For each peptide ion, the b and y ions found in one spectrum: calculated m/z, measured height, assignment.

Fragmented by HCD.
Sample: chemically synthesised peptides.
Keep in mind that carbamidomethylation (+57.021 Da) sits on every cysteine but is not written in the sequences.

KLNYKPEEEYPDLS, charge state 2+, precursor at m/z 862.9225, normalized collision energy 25
219.134; 8 "y2"
242.186; 5 "b2"
334.161; 2 "y3"
356.229; 5 "b3"
431.214; 100 "y4"
519.293; 12 "b4"
566.288; 4 "b9^2+"
594.277; 17 "y5"
647.388; 41 "b5"
647.819; 25 "b10^2+"
696.346; 10 "b11^2+"
753.859; 88 "b12^2+"
810.401; 82 "b13^2+"
873.483; 3 "b7"
1002.525; 5 "b8"
1078.458; 13 "y9"
1131.568; 12 "b9"
1206.552; 2 "y10"
1294.631; 46 "b10"
1483.659; 2 "y12"
1506.711; 1 "b12"

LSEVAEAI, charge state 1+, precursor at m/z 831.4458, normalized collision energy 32
132.102; 14 "y1"
201.123; 47 "b2"
203.139; 30 "y2"
330.166; 100 "b3"
332.182; 6 "y3"
429.234; 47 "b4"
500.271; 34 "b5"
629.314; 23 "b6"
700.351; 14 "b7"

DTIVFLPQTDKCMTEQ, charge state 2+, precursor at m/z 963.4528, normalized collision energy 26
147.076; 25 "y1"
217.082; 7 "b2"
276.119; 4 "y2"
330.166; 38 "b3"
377.167; 6 "y3"
429.234; 54 "b4"
576.303; 49 "b5"
619.263; 19 "y10^2+"
675.805; 6 "y11^2+"
689.387; 20 "b6"
796.333; 6 "y6"
825.897; 3 "b14^2+"
911.360; 5 "y7"
1012.407; 7 "y8"
1140.466; 2 "y9"
1237.519; 100 "y10"
1350.603; 12 "y11"
1418.698; 3 "b12"
1497.671; 5 "y12"

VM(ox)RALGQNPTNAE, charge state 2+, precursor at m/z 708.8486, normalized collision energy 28
148.060; 5 "y1"
219.098; 14 "y2"
247.111; 3 "b2"
333.140; 17 "y3"
386.710; 1 "b7^2+"
403.212; 7 "b3"
434.188; 3 "y4"
443.732; 16 "b8^2+"
474.249; 10 "b4"
492.258; 6 "b9^2+"
531.241; 68 "y5"
542.782; 16 "b10^2+"
585.797; 7 "y11^2+"
587.333; 34 "b5"
599.803; 27 "b11^2+"
635.322; 96 "b12^2+"
644.355; 7 "b6"
645.284; 14 "y6"
659.314; 2 "y12^2+"
772.413; 35 "b7"
830.364; 5 "y8"
886.456; 100 "b8"
943.448; 3 "y9"
1084.557; 20 "b10"
1170.586; 4 "y11"
1198.600; 7 "b11"

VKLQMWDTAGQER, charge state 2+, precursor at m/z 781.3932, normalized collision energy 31
175.119; 21 "y1"
228.171; 48 "b2"
304.162; 3 "y2"
341.255; 27 "b3"
469.313; 6 "b4"
489.242; 13 "y4"
560.279; 15 "y5"
600.354; 8 "b5"
661.326; 53 "y6"
694.337; 3 "b12^2+"
731.859; 53 "y12^2+"
776.353; 51 "y7"
786.433; 5 "b6"
901.460; 8 "b7"
962.433; 97 "y8"
1093.473; 100 "y9"
1221.532; 69 "y10"
1334.616; 94 "y11"
1387.667; 4 "b12"

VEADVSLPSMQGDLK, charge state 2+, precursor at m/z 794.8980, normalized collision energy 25
147.113; 6 "y1"
229.118; 21 "b2"
260.197; 3 "y2"
300.155; 8 "b3"
415.182; 25 "b4"
432.245; 5 "y4"
514.251; 9 "b5"
560.304; 5 "y5"
601.283; 4 "b6"
714.367; 11 "b7"
745.364; 3 "y14^2+"
778.376; 5 "y7"
875.429; 100 "y8"
988.513; 15 "y9"
1075.545; 51 "y10"
1174.614; 10 "y11"
1289.641; 9 "y12"
1360.678; 11 "y13"

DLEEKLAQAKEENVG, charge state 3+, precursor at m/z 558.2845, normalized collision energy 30
175.108; 15 "y2"
229.118; 38 "b2"
289.151; 2 "y3"
358.161; 11 "b3"
464.243; 2 "b8^2+"
487.203; 7 "b4"
499.761; 1 "b9^2+"
563.809; 2 "b10^2+"
593.825; 3 "y11^2+"
615.298; 6 "b5"
628.330; 9 "b11^2+"
658.346; 8 "y12^2+"
675.331; 5 "y6"
692.851; 25 "b12^2+"
722.868; 22 "y13^2+"
728.383; 16 "b6"
746.368; 7 "y7"
749.873; 100 "b13^2+"
799.420; 15 "b7"
874.427; 3 "y8"
927.478; 8 "b8"
945.464; 4 "y9"
998.515; 10 "b9"

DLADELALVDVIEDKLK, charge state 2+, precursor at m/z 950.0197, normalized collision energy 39
147.113; 22 "y1"
229.118; 100 "b2"
260.197; 34 "y2"
300.155; 57 "b3"
388.292; 72 "y3"
415.182; 40 "b4"
503.319; 75 "y4"
544.225; 37 "b5"
632.361; 42 "y5"
657.309; 19 "b6"
728.346; 16 "b7"
745.445; 27 "y6"
844.514; 19 "y7"
940.499; 12 "b9"
959.541; 28 "y8"
1058.609; 25 "y9"
1171.693; 19 "y10"
1242.730; 25 "y11"
1355.814; 7 "y12"

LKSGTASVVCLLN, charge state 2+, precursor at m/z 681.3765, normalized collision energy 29
133.061; 87 "y1"
242.186; 14 "b2"
246.145; 69 "y2"
359.229; 9 "y3"
372.716; 3 "b8^2+"
422.250; 8 "b9^2+"
487.287; 4 "b5"
502.266; 28 "b10^2+"
519.260; 16 "y4"
558.325; 15 "b6"
558.808; 11 "b11^2+"
618.328; 7 "y5"
645.357; 13 "b7"
744.425; 25 "b8"
843.493; 44 "b9"
1003.524; 67 "b10"
1116.608; 100 "b11"
1229.692; 24 "b12"